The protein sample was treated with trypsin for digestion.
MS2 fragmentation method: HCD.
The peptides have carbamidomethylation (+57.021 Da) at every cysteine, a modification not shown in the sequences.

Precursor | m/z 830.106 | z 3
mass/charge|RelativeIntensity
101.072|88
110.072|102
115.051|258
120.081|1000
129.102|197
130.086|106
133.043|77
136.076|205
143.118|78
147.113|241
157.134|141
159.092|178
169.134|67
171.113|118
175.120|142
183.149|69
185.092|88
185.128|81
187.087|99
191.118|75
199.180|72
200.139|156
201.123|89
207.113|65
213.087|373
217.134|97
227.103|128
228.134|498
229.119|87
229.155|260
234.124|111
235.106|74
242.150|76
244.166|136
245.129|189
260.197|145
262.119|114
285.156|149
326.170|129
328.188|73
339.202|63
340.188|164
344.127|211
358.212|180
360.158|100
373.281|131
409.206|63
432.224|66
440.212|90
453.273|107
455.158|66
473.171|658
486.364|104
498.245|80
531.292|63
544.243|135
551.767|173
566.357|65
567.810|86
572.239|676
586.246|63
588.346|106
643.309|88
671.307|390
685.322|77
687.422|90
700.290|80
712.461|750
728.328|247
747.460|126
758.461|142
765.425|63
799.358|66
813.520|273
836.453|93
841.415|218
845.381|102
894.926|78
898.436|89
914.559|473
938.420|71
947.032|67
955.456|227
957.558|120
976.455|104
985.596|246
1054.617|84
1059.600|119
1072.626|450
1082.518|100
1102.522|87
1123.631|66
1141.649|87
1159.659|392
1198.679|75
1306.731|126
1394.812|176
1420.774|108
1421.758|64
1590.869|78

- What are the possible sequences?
  1. [+43.0058]-ALPDMEVVGLNFSSATTPELLLK 0.99

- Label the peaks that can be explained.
  120.081 [imm. F] | 712.461 [y6] | 572.239 [internal PDMEV] | 473.171 [internal PDME] | 228.134 [b2] | 914.559 [y8] | 1072.626 [y10] | 1159.659 [y11] | 671.307 [internal PDMEVV] | 813.520 [y7] | 115.051 [b1] | 985.596 [y9] | 147.113 [y1] | 955.456 [b9] | 344.127 [internal PDM] | 129.102 [y1-H2O] | 340.188 [internal PEL] | 200.139 [a2] | 285.156 [internal GLN] | 260.197 [y2] | 373.281 [y3] | 326.170 [internal LPD] | 1306.731 [y12] | 1420.774 [y13] | 453.273 [internal PELL] | 130.086 [y1-NH3] | 486.364 [y4] | 360.158 [internal MEV] | 440.212 [b4] | 898.436 [b8] | 1141.649 [y11-H2O] | 1054.617 [y10-H2O] | 700.290 [b6] | 1590.869 [y15] | 328.188 [internal EVV] | 432.224 [internal GLNF] | 799.358 [b7] | 566.357 [internal PELLL]

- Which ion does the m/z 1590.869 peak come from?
  Ion: y15. m/z: 1590.869. Corresponds to the last 15 residues (GLNFSSATTPELLLK), charge 1+.